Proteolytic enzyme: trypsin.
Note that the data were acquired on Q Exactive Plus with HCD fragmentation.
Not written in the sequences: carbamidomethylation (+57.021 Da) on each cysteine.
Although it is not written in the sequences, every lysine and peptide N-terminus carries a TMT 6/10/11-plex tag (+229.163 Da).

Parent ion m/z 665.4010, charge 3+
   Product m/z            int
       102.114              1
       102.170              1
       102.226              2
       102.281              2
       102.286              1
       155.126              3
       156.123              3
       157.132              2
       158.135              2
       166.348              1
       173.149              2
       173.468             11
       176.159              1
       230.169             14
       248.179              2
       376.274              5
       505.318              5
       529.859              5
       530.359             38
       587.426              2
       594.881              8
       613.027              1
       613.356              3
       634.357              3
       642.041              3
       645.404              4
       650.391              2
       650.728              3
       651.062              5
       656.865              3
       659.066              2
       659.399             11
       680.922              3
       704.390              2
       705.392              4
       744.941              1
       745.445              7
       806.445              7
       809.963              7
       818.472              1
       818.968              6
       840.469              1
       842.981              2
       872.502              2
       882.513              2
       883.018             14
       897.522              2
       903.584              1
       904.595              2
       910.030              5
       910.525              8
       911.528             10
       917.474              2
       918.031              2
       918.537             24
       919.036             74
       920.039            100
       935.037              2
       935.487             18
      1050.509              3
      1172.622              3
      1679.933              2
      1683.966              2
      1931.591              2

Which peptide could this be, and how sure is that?
KKDETAEEK
P(correct): 99%

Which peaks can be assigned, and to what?
230.17: cleaved tag
376.27: y1
505.32: y2
530.36: b3++
587.43: b1
594.88: b4++
634.36: y3
645.40: b5++
659.40: precursor-H2O+++
680.92: b6++
704.39: y8++
705.39: y4
745.45: b7++
806.45: y5
809.96: b8++
917.47: y6-H2O
935.49: y6
1050.51: y7

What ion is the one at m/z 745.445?
The ion b7++ gives the peak at m/z 745.445; it corresponds to the first 7 residues (KKDETAE), charge 2+.

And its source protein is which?
H/ACA ribonucleoprotein complex subunit CBF5 (CBF5, G0SGK0, Chaetomium thermophilum), residues 452 to 460.

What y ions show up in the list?
y1, y2, y3, y4, y5, y6, y7 and y8.

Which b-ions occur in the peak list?
b1, b3, b4, b5, b6, b7 and b8.